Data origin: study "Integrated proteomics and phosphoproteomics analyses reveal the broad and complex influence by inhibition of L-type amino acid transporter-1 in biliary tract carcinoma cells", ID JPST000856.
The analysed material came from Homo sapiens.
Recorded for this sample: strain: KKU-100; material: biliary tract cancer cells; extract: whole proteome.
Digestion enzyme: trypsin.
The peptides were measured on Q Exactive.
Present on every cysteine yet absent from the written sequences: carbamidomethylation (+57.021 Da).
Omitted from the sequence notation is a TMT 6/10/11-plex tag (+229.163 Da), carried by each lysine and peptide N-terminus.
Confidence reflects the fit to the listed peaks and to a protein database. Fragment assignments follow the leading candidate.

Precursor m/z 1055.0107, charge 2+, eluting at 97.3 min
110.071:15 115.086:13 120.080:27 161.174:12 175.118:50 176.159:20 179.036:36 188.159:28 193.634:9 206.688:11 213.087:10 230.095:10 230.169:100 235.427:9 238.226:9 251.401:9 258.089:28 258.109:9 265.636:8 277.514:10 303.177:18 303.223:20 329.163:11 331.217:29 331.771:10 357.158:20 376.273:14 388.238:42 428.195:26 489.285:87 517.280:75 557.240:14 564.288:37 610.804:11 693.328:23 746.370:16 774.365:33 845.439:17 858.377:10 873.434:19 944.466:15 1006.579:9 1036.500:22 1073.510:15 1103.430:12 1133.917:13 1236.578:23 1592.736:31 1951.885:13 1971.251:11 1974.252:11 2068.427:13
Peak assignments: {"imm. F": 120.080, "y1": 175.118, "internal PC-CO": 230.095, "cleaved tag": 230.169, "internal PC": 258.089, "y2": 303.177, "a1": 303.223, "b1": 331.217, "internal PCV": 357.158, "b2": 388.238, "internal PCVA": 428.195, "a3": 489.285, "b3": 517.280, "internal PCVAE": 557.240, "y4": 564.288, "y5": 693.328, "a5": 746.370, "b5": 774.365, "a6": 845.439, "b6": 873.434, "b7": 944.466, "y8": 1036.500, "b8": 1073.510, "y10": 1236.578, "y13": 1592.736}
What it could be:
* TGEPCVAELTEENFQR, 0.99
Mods: only the fixed ones
Theoretical neutral mass: 2108.0047 Da
Intensity explained: 70%
Source protein: ELKS/Rab6-interacting/CAST family member 1 (ERC1, Q8IUD2)
Position in protein: 254-269
Residues whose order the peaks leave open: P4-C5, L9-E11, N13-F14